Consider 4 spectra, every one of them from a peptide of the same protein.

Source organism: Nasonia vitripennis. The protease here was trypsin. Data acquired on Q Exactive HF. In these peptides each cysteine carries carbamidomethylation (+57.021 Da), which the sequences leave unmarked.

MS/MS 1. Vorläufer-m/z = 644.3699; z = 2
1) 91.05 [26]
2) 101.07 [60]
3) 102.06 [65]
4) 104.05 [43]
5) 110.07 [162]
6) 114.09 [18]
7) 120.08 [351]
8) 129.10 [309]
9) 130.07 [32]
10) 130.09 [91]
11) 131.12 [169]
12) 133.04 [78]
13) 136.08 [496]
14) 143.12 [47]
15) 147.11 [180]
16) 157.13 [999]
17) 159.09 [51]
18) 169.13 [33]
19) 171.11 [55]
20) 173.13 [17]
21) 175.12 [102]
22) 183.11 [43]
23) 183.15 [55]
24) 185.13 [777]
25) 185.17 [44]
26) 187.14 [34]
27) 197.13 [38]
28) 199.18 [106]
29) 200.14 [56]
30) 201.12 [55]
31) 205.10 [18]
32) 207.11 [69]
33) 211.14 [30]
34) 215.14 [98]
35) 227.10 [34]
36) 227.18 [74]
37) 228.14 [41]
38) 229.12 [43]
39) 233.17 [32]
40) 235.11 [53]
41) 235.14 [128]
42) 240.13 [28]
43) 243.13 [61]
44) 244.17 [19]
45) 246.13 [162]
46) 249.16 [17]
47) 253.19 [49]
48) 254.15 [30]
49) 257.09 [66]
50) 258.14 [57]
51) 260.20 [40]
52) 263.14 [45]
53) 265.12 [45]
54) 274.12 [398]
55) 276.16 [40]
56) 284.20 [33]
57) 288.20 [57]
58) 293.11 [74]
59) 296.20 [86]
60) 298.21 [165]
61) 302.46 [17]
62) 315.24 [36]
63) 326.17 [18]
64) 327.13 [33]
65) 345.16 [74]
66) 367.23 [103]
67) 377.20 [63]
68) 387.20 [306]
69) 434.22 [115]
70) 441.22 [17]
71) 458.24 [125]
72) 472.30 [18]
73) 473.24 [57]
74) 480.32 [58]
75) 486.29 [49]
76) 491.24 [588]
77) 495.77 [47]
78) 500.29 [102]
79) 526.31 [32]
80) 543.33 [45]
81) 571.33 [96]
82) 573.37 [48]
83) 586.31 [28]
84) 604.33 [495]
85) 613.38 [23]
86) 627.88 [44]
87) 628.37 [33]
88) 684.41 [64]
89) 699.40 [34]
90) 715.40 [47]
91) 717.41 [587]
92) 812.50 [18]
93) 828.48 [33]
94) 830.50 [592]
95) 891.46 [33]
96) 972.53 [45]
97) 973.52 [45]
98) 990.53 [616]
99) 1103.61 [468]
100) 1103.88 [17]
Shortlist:
#1 AILCLLLGGTEK - 99%
Assigned peaks:
| m/z | ion |
|---|---|
| 102.06 | imm. E |
| 129.10 | y1-H2O |
| 130.09 | y1-NH3 |
| 133.04 | imm. C(cam) |
| 143.12 | internal-LG-CO |
| 147.11 | y1 |
| 157.13 | a2 |
| 171.11 | internal-LG |
| 185.13 | b2 |
| 199.18 | internal-IL-CO |
| 227.18 | internal-IL |
| 228.14 | internal-LGG |
| 246.13 | internal-LC-CO |
| 258.14 | y2-H2O |
| 274.12 | internal-LC |
| 276.16 | y2 |
| 284.20 | internal-LLG |
| 298.21 | b3 |
| 377.20 | y3 |
| 387.20 | internal-ILC |
| 434.22 | y4 |
| 458.24 | b4 |
| 473.24 | y5-H2O |
| 491.24 | y5 |
| 495.77 | y9++ |
| 500.29 | internal-ILCL |
| 543.33 | a5 |
| 571.33 | b5 |
| 586.31 | y6-H2O |
| 604.33 | y6 |
| 684.41 | b6 |
| 699.40 | y7-H2O |
| 717.41 | y7 |
| 830.50 | y8 |
| 990.53 | y9 |
| 1103.61 | y10 |

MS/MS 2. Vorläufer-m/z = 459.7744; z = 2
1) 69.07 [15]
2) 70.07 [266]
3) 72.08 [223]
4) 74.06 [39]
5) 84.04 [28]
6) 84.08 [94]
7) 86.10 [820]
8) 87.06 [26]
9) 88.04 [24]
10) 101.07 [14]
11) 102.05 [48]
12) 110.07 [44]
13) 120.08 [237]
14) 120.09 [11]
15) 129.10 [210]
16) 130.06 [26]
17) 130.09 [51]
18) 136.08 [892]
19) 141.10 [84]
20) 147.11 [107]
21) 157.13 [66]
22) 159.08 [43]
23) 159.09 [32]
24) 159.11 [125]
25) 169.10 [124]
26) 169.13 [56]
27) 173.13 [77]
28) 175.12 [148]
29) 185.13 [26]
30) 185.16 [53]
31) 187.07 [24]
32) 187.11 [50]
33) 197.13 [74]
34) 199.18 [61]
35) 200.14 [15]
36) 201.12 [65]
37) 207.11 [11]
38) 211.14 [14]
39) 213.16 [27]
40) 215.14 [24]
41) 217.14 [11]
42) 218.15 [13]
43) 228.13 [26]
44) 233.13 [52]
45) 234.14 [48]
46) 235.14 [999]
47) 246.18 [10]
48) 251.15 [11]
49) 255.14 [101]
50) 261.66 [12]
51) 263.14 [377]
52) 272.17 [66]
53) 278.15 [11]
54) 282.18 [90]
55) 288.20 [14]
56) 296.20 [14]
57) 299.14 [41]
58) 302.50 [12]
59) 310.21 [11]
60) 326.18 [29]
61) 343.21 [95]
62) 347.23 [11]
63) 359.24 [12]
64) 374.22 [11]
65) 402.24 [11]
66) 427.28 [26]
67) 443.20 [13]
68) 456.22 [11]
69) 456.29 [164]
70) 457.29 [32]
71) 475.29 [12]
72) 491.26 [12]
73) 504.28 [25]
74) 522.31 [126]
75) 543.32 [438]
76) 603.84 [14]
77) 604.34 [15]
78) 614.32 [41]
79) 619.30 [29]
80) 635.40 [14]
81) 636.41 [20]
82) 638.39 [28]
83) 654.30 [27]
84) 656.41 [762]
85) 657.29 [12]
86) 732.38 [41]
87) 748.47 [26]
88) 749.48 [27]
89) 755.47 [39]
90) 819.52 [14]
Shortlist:
#1 YVLSIAPR - 99%
Assigned peaks:
| m/z | ion |
|---|---|
| 70.07 | imm. P |
| 72.08 | imm. V |
| 86.10 | imm. L/I |
| 136.08 | imm. Y |
| 141.10 | internal-AP-CO |
| 157.13 | internal-IA-CO |
| 169.10 | internal-AP |
| 173.13 | internal-LS-CO |
| 175.12 | y1 |
| 185.13 | internal-IA |
| 185.16 | internal-VL-CO |
| 201.12 | internal-LS |
| 213.16 | internal-VL |
| 235.14 | a2 |
| 255.14 | y2-NH3 |
| 263.14 | b2 |
| 272.17 | y2 |
| 282.18 | internal-IAP |
| 326.18 | y3-NH3 |
| 343.21 | y3 |
| 456.29 | y4 |
| 543.32 | y5 |
| 638.39 | y6-H2O |
| 656.41 | y6 |
| 755.47 | y7 |

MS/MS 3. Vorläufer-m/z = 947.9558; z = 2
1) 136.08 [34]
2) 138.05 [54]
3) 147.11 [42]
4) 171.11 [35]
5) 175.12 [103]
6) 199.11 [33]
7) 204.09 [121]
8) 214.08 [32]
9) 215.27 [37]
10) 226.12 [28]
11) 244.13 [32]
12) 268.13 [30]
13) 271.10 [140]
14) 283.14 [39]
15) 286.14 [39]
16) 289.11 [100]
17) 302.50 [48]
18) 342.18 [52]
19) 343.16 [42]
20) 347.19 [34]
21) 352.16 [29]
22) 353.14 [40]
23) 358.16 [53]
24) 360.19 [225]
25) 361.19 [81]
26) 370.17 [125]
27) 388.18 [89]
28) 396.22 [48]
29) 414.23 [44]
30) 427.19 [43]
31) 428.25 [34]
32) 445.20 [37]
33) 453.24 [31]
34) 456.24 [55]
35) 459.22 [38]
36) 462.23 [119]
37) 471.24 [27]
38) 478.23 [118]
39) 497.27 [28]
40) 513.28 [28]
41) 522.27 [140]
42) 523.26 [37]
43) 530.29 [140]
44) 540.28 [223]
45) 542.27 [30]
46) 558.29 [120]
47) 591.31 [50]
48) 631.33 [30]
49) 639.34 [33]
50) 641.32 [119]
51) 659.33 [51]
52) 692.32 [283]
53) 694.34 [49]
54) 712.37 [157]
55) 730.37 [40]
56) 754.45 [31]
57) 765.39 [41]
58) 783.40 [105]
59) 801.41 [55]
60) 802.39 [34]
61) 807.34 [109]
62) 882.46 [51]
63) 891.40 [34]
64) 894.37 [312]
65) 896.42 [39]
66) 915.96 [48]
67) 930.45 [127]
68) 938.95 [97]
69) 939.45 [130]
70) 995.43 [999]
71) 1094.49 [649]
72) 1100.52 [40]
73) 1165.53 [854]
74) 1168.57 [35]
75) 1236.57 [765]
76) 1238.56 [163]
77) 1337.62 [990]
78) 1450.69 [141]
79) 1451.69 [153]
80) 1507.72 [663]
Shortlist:
#1 GSSGVGLTAAVTSDTETGER - 99%
Assigned peaks:
| m/z | ion |
|---|---|
| 171.11 | internal-GL |
| 175.12 | y1 |
| 214.08 | b3-H2O |
| 226.12 | internal-SGV-H2O |
| 244.13 | internal-SGV |
| 271.10 | b4-H2O |
| 289.11 | b4 |
| 360.19 | a5 |
| 361.19 | y3 |
| 370.17 | b5-H2O |
| 388.18 | b5 |
| 427.19 | b6-H2O |
| 445.20 | b6 |
| 462.23 | y4 |
| 530.29 | a7 |
| 540.28 | b7-H2O |
| 558.29 | b7 |
| 641.32 | b8-H2O |
| 659.33 | b8 |
| 692.32 | y6 |
| 712.37 | b9-H2O |
| 730.37 | b9 |
| 783.40 | b10-H2O |
| 801.41 | b10 |
| 807.34 | y7 |
| 882.46 | b11-H2O |
| 894.37 | y8 |
| 938.95 | precursor-H2O++ |
| 939.45 | precursor-H2O++ iso1 |
| 995.43 | y9 |
| 1094.49 | y10 |
| 1165.53 | y11 |
| 1236.57 | y12 |
| 1337.62 | y13 |
| 1450.69 | y14 |
| 1451.69 | y14 iso1 |
| 1507.72 | y15 |

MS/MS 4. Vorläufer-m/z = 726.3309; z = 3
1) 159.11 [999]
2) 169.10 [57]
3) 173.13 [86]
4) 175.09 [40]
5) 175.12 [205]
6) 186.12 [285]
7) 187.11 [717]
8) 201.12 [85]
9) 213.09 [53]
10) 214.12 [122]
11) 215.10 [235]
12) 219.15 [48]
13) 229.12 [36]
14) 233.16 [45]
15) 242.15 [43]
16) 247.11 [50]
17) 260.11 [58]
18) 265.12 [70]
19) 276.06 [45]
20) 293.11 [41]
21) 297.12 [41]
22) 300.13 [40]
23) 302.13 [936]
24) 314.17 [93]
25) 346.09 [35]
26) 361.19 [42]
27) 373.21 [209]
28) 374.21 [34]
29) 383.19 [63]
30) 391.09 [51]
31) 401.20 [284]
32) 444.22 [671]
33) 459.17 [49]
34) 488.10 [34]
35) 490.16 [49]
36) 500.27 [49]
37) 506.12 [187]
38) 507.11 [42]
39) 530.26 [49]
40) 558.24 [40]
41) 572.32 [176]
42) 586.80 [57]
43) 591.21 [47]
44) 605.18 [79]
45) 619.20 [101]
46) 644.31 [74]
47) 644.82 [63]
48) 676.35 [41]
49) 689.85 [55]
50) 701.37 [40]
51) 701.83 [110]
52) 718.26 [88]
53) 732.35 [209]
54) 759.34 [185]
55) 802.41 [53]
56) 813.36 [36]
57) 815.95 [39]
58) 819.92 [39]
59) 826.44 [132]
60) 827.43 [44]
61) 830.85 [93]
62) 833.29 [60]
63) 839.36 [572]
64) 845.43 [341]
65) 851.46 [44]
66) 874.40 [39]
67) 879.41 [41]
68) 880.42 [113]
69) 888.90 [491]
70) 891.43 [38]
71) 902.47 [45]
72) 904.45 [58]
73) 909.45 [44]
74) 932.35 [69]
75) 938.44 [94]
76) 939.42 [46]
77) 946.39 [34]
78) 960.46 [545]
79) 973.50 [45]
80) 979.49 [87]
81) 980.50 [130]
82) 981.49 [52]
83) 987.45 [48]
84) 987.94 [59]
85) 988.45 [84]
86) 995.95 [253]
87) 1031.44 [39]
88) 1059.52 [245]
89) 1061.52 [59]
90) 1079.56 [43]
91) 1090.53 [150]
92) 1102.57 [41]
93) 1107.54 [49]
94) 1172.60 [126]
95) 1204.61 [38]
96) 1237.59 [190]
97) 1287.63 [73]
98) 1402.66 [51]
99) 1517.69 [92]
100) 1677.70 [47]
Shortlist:
#1 SVDVVCDDDLVDLCKPGDR - 99%
Assigned peaks:
| m/z | ion |
|---|---|
| 159.11 | a2 |
| 169.10 | b2-H2O |
| 175.12 | y1 |
| 187.11 | b2 |
| 201.12 | internal-DL-CO |
| 215.10 | internal-VD |
| 229.12 | internal-DL |
| 260.11 | internal-VC |
| 276.06 | internal-CD |
| 302.13 | b3 |
| 314.17 | internal-VDV |
| 346.09 | internal-DDD |
| 373.21 | a4 |
| 383.19 | b4-H2O |
| 391.09 | internal-CDD |
| 401.20 | b4 |
| 444.22 | y4 |
| 459.17 | internal-DDDL |
| 490.16 | internal-VCDD |
| 500.27 | b5 |
| 506.12 | internal-CDDD |
| 530.26 | y9++ |
| 572.32 | y5 |
| 586.80 | y10++ |
| 644.31 | y11++ |
| 701.83 | y12++ |
| 732.35 | y6 |
| 759.34 | y13++ |
| 830.85 | y14-NH3++ |
| 839.36 | y14++ |
| 845.43 | y7 |
| 888.90 | y15++ |
| 938.44 | y16++ |
| 960.46 | y8 |
| 995.95 | y17++ |
| 1059.52 | y9 |
| 1172.60 | y10 |
| 1287.63 | y11 |
| 1402.66 | y12 |
| 1517.69 | y13 |
| 1677.70 | y14 |

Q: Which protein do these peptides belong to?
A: DNA replication licensing factor MCM3 (100115910, A0A7M7G1V1).

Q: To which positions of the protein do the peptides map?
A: SVDVVCDDDLVDLCKPGDR (214-232), AILCLLLGGTEK (315-326), YVLSIAPR (356-363), GSSGVGLTAAVTSDTETGER (371-390).

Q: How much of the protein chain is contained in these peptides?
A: The covered part amounts to 59 of 816 residues (7%).